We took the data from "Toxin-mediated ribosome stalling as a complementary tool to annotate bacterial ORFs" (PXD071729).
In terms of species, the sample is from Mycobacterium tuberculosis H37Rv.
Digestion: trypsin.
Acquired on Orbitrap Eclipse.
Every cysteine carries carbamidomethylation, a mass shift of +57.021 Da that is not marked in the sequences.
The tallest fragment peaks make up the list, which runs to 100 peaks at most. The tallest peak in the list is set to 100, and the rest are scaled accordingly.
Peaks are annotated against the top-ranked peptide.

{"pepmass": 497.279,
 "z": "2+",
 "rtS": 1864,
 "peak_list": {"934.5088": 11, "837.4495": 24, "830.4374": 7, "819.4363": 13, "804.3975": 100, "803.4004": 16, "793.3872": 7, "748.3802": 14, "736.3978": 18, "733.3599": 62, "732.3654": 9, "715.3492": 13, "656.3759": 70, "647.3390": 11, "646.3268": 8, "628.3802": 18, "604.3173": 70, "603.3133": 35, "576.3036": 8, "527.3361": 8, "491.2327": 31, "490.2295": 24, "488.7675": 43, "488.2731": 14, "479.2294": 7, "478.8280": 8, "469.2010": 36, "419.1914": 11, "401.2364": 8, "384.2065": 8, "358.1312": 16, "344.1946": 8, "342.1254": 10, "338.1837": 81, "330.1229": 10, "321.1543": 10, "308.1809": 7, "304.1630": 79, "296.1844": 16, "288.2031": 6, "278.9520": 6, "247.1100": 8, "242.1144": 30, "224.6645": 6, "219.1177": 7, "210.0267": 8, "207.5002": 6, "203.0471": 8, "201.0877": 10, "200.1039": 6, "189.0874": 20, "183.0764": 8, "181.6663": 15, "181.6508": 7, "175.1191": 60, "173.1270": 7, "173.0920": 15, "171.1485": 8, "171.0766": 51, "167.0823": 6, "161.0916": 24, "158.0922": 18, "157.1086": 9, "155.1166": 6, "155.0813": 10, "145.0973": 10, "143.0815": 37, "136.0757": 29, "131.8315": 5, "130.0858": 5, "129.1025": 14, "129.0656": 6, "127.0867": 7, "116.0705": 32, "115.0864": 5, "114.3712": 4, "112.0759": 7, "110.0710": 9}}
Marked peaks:
175.1191 y1 +R
338.1837 y2 +Y
736.3978 y6
837.4495 y7 +T
527.3361 b5
656.3759 b6 +E
819.4363 b7 +Y
157.1086 y1-H2O
158.0922 y1-NH3
321.1543 y2-NH3
628.3802 a6
488.2731 parent-H2O²⁺
488.7675 parent-NH3²⁺
136.0757 immonium Y
Candidate sequences:
1. RTAVVEYR: 98%
Modifications: none
Explained intensity: 28%
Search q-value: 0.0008
Protein's organism: Mycobacterium tuberculosis
Residues the ladder does not order: A3-V5